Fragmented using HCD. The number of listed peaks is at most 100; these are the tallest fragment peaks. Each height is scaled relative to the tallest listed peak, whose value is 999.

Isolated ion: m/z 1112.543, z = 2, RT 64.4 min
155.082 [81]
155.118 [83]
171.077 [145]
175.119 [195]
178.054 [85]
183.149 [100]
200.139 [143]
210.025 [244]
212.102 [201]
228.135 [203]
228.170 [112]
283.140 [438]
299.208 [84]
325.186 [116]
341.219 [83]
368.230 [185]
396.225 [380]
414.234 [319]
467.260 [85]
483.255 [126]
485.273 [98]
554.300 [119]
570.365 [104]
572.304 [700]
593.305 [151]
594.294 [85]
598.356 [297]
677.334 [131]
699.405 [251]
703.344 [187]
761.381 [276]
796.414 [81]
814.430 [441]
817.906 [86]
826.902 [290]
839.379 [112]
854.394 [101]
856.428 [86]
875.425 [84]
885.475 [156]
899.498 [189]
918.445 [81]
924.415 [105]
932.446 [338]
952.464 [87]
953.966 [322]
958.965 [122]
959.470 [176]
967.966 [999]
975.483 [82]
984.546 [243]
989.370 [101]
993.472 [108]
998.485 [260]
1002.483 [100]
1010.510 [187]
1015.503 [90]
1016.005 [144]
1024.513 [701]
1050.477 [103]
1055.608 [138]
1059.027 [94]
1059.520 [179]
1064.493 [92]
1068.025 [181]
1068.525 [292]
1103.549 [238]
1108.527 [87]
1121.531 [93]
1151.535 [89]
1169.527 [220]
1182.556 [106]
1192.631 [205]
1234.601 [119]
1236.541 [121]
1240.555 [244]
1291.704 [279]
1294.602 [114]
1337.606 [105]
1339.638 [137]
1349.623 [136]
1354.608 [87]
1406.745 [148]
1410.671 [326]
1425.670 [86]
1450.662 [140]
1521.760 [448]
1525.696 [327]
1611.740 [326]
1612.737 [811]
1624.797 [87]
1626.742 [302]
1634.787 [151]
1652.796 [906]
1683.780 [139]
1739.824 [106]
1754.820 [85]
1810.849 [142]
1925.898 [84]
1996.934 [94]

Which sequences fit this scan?
  KVADALTN[Deamidated]AVAHVDDMPNALSA - 0.90

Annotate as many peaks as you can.
212.102 = int. PN | 228.170 = b2 | 283.140 = int. PNA | 299.208 = b3 | 396.225 = b4-H2O | 414.234 = b4 | 467.260 = b5-H2O | 483.255 = int. PNALS | 485.273 = b5 | 554.300 = y6-H2O | 570.365 = a6 | 572.304 = y6 | 598.356 = b6 | 699.405 = b7 | 703.344 = y7 | 761.381 = b15++ | 796.414 = b8-H2O | 814.430 = b8 | 817.906 = b16-H2O++ | 826.902 = b16++ | 875.425 = b17++ | 885.475 = b9 | 932.446 = b18++ | 958.965 = b19-H2O++ | 959.470 = b19-H2O++ 13C | 967.966 = b19++ | 984.546 = b10 | 1015.503 = b20-H2O++ | 1016.005 = b20-NH3++ | 1024.513 = b20++ | 1059.027 = b21-H2O++ | 1059.520 = b21-NH3++ | 1068.025 = b21++ | 1068.525 = b21++ 13C | 1103.549 = precursor-H2O++ | 1169.527 = y11 | 1192.631 = b12 | 1240.555 = y12 | 1291.704 = b13 | 1339.638 = y13 | 1410.671 = y14 | 1521.760 = b15 | 1525.696 = y15 | 1624.797 = a16 | 1626.742 = y16 | 1634.787 = b16-H2O | 1652.796 = b16 | 1739.824 = y17 | 1810.849 = y18 | 1925.898 = y19 | 1996.934 = y20

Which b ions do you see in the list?
b2, b3, b4, b5, b6, b7, b8, b9, b10, b12, b13, b15, b16, b17, b18, b19, b20 and b21.

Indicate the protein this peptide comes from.
Hemoglobin subunit alpha (HBA1, P69905), residues 62 to 83.